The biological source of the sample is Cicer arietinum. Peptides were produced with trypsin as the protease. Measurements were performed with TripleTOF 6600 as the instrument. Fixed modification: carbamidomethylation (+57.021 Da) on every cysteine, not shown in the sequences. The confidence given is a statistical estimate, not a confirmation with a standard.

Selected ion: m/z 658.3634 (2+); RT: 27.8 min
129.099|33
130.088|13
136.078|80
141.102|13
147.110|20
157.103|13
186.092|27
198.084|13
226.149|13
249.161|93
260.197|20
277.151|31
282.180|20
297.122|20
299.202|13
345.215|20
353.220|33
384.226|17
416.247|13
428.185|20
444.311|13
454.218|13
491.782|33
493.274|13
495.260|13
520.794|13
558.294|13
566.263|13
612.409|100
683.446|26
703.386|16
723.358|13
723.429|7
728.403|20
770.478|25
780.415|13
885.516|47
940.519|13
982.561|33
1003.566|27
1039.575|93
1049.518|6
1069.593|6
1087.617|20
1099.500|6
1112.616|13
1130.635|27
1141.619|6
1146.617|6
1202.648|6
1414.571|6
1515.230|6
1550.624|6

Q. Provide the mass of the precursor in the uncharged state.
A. M = (m/z − 1.00728) × 2 = 1314.712 Da.

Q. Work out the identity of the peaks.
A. 147.110 = y1 | 260.197 = y2 | 444.311 = y4 | 612.409 = y6 | 683.446 = y7 | 770.478 = y8 | 885.516 = y9 | 982.561 = y10 | 491.782 = y10^2+ | 1039.575 = y11 | 1202.648 = y12 | 277.151 = b2 | 130.088 = y1-NH3 | 249.161 = a2 | 282.180 = internal-PAL | 353.220 = internal-APAL | 136.078 = Y immonium

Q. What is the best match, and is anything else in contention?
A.
- LYGPDSAPALAIK (confidence 99%)

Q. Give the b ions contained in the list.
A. b2.

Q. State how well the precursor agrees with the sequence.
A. m/z (calc) = 658.3665; error = -4.6 ppm.

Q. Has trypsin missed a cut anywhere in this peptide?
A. Missed cleavages: none.

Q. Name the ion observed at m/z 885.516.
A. m/z 885.516 is y9: the last 9 residues (DSAPALAIK), charge 1+.